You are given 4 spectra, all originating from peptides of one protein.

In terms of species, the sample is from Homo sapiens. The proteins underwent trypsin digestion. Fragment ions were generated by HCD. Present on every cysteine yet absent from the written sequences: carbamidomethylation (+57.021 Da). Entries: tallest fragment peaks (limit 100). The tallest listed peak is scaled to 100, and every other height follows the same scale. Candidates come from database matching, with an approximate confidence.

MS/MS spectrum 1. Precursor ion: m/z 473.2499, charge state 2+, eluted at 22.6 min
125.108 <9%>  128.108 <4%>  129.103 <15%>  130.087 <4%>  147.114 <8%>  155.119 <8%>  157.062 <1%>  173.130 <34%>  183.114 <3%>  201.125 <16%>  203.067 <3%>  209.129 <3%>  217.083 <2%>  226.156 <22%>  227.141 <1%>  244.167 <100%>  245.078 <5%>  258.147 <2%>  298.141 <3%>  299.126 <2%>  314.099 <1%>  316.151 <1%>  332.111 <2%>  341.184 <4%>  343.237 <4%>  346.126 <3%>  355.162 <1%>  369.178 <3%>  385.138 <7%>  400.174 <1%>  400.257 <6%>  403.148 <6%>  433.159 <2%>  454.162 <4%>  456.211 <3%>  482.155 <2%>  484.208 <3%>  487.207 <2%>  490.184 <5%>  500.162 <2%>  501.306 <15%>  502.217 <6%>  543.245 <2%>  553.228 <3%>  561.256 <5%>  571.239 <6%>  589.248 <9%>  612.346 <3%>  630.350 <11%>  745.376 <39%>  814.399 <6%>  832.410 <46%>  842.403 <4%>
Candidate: LSDETGVPK (99%)
Peak labels: y1-H2O (129.103), y1-NH3 (130.087), y1 (147.114), a2 (173.130), b2-H2O (183.114), b2 (201.125), int. SD (203.067), int. DE-CO (217.083), y2-H2O (226.156), y2-NH3 (227.141), y2 (244.167), int. DE (245.078), int. TGV (258.147), b3-H2O (298.141), int. SDE-H2O (314.099), b3 (316.151), int. SDE (332.111), y3 (343.237), int. DET (346.126), y4 (400.257), int. DETG (403.148), int. SDET (433.159), y5 (501.306), y6 (630.350), y7 (745.376), y8-H2O (814.399), y8 (832.410)

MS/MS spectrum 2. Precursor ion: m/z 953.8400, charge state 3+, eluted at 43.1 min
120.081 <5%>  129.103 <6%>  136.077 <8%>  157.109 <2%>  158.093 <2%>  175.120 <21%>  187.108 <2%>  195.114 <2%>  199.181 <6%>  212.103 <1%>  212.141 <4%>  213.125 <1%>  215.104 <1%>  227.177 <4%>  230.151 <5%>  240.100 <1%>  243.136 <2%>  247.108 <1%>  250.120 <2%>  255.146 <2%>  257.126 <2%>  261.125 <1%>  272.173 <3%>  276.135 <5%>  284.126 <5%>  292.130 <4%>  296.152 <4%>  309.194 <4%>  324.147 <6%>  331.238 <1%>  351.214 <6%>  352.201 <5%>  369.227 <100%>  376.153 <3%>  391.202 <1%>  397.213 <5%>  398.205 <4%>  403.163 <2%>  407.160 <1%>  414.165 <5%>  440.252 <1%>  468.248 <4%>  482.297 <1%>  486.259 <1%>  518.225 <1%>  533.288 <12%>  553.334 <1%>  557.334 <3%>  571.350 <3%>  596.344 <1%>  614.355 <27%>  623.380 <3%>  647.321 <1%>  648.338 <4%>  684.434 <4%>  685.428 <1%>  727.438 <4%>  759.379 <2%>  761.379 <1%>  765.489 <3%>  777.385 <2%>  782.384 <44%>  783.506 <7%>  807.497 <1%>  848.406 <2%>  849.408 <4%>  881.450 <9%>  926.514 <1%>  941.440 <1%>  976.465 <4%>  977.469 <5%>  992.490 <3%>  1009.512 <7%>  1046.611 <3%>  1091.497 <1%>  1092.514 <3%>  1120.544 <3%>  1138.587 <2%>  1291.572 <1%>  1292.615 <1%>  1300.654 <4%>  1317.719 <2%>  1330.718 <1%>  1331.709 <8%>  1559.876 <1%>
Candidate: LLTKDLVKENYLEYQQVPNSDPPR (99%)
Peak labels: immonium Y (136.077), y1-H2O (157.109), y1-NH3 (158.093), y1 (175.120), int. PP (195.114), a2 (199.181), int. PN (212.103), int. TK-H2O (212.141), b2 (227.177), int. TK (230.151), int. LE (243.136), y2-NH3 (255.146), int. QQ (257.126), y2 (272.173), int. YQ (292.130), y3-H2O (351.214), y3-NH3 (352.201), y3 (369.227), int. NYL (391.202), int. VPNS (398.205), int. ENY (407.160), int. PNSD (414.165), b5-H2O (553.334), b5 (571.350), b6 (684.434), b7-H2O (765.489), y7 (782.384), b7 (783.506), y8 (881.450), y9-NH3 (992.490), y9 (1009.512), y10-NH3 (1120.544), b13 (1559.876)

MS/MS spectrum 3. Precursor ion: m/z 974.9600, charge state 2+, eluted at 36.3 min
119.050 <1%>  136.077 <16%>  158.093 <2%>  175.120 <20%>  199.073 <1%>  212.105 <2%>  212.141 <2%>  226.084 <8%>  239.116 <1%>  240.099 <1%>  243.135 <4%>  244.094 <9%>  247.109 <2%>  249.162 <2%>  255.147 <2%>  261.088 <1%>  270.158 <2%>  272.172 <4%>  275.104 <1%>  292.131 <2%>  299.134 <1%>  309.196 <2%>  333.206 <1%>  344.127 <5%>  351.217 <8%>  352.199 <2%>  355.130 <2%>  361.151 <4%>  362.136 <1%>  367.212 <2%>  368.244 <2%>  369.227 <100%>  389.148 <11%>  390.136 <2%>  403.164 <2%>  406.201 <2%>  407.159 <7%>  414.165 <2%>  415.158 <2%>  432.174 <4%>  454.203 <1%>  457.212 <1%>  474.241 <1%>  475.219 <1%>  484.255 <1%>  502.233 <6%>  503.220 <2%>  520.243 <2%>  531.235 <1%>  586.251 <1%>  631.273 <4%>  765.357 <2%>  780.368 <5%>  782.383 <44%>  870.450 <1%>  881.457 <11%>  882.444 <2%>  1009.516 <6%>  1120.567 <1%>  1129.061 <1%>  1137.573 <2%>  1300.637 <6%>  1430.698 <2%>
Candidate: ENYLEYQQVPNSDPPR (99%)
Peak labels: immonium Y (136.077), y1-NH3 (158.093), y1 (175.120), int. PN (212.105), b2-H2O (226.084), int. LE (243.135), b2 (244.094), y2-NH3 (255.147), y2 (272.172), int. YQ (292.131), int. PNS (299.134), y3-H2O (351.217), y3-NH3 (352.199), y3 (369.227), b3-H2O (389.148), b3-NH3 (390.136), int. YLE (406.201), b3 (407.159), int. PNSD (414.165), y4 (484.255), b4-H2O (502.233), b4-NH3 (503.220), b4 (520.243), b5-H2O (631.273), y7-NH3 (765.357), y7 (782.383), y8 (881.457), y9 (1009.516), y10 (1137.573), y11 (1300.637)

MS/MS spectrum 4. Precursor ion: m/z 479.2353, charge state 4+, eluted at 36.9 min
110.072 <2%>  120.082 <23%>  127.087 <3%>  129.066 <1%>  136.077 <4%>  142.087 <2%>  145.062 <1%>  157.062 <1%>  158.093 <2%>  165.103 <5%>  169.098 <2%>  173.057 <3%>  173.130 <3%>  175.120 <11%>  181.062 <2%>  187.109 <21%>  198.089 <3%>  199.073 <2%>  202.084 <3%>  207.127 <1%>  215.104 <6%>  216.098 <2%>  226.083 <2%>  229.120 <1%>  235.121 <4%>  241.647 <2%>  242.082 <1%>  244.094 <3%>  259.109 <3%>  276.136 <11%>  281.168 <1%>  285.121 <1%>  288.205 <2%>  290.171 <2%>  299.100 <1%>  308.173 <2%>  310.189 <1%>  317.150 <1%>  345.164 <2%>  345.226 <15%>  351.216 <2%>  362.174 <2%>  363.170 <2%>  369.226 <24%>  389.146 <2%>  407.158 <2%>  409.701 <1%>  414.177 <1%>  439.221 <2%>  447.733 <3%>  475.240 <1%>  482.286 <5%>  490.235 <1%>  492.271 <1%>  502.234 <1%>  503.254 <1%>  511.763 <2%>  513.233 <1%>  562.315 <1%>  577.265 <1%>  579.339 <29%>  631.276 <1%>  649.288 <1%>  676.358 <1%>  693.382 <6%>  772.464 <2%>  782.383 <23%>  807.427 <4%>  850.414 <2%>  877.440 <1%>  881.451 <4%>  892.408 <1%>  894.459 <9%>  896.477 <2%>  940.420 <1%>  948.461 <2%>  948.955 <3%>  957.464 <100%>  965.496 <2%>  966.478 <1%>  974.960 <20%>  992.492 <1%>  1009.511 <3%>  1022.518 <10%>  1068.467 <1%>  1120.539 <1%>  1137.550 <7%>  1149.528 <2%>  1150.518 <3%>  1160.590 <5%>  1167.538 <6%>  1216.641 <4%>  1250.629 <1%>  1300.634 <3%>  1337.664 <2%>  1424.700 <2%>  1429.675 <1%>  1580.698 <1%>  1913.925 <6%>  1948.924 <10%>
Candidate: DVFQSSLDGASNNPHGLR (99%)
Peak labels: immonium H (110.072), immonium F (120.082), y1-NH3 (158.093), y1 (175.120), a2 (187.109), int. GAS-H2O (198.089), b2 (215.104), int. GAS (216.098), y4++ (241.647), int. DGA (244.094), y2 (288.205), y5++ (290.171), int. HGL (308.173), y3 (345.226), b3 (362.174), int. FQS (363.170), y8-NH3++ (439.221), y8++ (447.733), y4 (482.286), b4 (490.235), y10-NH3++ (503.254), y10++ (511.763), y5-NH3 (562.315), b5 (577.265), y5 (579.339), y6-NH3 (676.358), y6 (693.382), y7 (807.427), y16++ (850.414), y8-NH3 (877.440), b8 (892.408), y8 (894.459), precursor++ (957.464), y9 (965.496), y10 (1022.518), y11 (1137.550), y12 (1250.629), y13 (1337.664), y14 (1424.700), precursor (1913.925)

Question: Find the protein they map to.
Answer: Melanoma-associated antigen B10 (MAGEB10, Q96LZ2).

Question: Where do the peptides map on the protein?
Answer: DVFQSSLDGASNNPHGLR (48-65), LSDETGVPK (192-200), LLTKDLVKENYLEYQQVPNSDPPR (247-270), ENYLEYQQVPNSDPPR (255-270).

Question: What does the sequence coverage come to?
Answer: Covered residues: 51/347 (15%).